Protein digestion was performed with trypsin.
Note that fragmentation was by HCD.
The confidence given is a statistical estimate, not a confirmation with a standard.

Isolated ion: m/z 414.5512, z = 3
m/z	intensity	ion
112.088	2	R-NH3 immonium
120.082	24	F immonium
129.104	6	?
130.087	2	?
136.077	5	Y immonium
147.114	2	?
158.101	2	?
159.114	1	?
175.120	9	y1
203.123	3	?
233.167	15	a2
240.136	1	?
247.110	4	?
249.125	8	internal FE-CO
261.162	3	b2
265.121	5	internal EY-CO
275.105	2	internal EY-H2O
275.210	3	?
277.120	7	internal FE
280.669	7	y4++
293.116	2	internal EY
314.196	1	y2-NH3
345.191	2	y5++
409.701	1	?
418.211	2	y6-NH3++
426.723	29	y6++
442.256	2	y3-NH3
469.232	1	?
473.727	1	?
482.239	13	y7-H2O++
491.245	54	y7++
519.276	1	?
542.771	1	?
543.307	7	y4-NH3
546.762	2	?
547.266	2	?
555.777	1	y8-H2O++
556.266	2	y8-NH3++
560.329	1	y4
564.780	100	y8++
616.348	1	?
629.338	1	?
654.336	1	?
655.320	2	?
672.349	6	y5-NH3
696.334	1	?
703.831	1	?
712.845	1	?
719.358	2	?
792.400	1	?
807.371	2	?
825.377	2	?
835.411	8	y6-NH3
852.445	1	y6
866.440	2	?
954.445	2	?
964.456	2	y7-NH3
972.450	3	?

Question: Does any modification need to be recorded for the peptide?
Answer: Nope.

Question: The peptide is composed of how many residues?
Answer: The peptide is 9 residues long.

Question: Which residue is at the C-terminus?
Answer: Arginine [R].

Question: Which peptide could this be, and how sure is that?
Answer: IFEYETQRR
Certainty: confident
Could also be: -

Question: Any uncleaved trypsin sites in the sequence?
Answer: Missed sites: 1, after R8.

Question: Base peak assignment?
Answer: The peak at m/z 564.780 comes from y8++, that is, the last 8 residues (FEYETQRR), charge 2+.

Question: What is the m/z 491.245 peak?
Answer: The peak at m/z 491.245 is the ion y7++, which here means the last 7 residues (EYETQRR), charge 2+.